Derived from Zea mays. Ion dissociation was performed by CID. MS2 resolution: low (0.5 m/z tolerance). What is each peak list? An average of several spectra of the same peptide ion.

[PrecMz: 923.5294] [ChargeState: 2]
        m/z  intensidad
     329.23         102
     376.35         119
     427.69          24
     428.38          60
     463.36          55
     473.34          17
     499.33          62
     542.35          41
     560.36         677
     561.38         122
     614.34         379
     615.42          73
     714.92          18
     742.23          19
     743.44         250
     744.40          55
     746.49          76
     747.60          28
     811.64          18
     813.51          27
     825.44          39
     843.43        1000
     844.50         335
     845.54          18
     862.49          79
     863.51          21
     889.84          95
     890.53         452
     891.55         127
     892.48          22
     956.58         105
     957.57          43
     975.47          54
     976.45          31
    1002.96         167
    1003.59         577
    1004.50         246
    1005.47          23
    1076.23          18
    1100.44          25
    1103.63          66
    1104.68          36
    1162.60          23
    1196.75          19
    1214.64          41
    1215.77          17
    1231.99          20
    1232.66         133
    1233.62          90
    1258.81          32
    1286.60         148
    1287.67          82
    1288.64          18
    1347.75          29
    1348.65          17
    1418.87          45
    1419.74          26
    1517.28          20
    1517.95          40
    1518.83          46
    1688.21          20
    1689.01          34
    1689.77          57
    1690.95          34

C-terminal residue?
That is lysine (K).

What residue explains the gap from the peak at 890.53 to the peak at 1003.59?
Peak-to-peak difference 113.06; matches leucine or isoleucine (L/I), residue mass 113.08.

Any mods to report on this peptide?
Yes, it bears a TMT 6/10/11-plex tag on the N-terminus and a TMT 6/10/11-plex tag on K12.

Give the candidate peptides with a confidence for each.
(tmt)-VVADEFLPWPSK(tmt)
Confidence in the match: very strong

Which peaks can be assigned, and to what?
376.35 → y1
463.36 → y2
560.36 → y3
746.49 → y4
843.43 → y5
956.58 → y6
1103.63 → y7
1232.66 → y8
1347.75 → y9
1418.87 → y10
1517.95 → y11
329.23 → b1
428.38 → b2
499.33 → b3
614.34 → b4
743.44 → b5
890.53 → b6
1003.59 → b7
1286.60 → b9
542.35 → y3-H2O
825.44 → y5-H2O
1214.64 → y8-H2O
862.49 → a6
975.47 → a7
561.38 → y3 isotope
615.42 → b4 isotope
744.40 → b5 isotope
747.60 → y4 isotope
844.50 → y5 isotope
891.55 → b6 isotope
957.57 → y6 isotope
1004.50 → b7 isotope
1104.68 → y7 isotope
1215.77 → y8-H2O isotope
1233.62 → y8 isotope
1287.67 → b9 isotope
1348.65 → y9 isotope
1419.74 → y10 isotope
1518.83 → y11 isotope

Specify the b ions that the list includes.
b1, b2, b3, b4, b5, b6, b7 and b9.

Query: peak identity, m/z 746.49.
Ion y4 is the peak at m/z 746.49: the last 4 residues (WPSK), charge 1+.